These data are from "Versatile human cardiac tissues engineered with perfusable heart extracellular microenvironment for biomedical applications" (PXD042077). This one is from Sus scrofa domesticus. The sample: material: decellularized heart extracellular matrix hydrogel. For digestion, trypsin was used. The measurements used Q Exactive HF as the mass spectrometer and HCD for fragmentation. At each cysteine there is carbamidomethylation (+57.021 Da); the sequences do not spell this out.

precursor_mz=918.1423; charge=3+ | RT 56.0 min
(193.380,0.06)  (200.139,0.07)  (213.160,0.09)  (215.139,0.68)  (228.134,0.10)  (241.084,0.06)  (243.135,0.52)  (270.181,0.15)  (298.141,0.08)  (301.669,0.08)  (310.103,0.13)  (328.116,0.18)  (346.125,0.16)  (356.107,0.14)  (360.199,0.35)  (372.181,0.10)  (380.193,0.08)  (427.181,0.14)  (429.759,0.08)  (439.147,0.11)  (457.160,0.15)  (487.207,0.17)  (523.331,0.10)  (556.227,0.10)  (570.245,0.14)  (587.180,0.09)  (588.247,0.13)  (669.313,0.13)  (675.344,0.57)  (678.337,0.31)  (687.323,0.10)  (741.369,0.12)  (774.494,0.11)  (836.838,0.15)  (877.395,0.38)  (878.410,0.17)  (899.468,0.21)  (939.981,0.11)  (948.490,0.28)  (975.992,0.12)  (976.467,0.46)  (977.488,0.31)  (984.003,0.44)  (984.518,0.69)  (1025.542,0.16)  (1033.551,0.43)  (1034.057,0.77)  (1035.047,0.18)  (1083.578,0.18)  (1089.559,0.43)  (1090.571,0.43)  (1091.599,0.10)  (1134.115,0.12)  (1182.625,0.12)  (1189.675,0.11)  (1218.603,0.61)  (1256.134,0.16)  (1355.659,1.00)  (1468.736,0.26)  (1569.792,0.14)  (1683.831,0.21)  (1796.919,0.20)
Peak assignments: 360.199 y3 +NAR, 675.344 y6 +SLD, 877.395 y8 +SD, 976.467 y9 +V, 1089.559 y10 +I, 1218.603 y11 +E, 1355.659 y12 +H, 678.337 y12^2+, 1468.736 y13 +I, 1569.792 y14 +T, 1683.831 y15 +N, 1796.919 y16 +L, 948.490 y17^2+ +V, 984.003 y18^2+ +A, 1033.551 y19^2+ +V, 243.135 b2 +LE, 372.181 b3 +E, 487.207 b4 +D, 588.247 b5 +T, 687.323 b6 +V, 939.981 y17-NH3^2+, 1182.625 y22-NH3^2+, 570.245 b5-H2O, 669.313 b6-H2O, 215.139 a2, 200.139 int LN-CO, 213.160 int VL, 228.134 int LN, 270.181 int VVA, 328.116 int EDT-H2O, 346.125 int EDT, 380.193 int IHE, 1034.057 y19^2+ 13C, 1090.571 y10 13C
Proposed peptide: LEEDTVVAVLNTIHEIVSDSLDNAR
Confidence in the match: 99%
Mods: none | Error: +4.5 ppm | Stretches of unproven order: L1-E2, S18-D19, S20-D22, N23-R25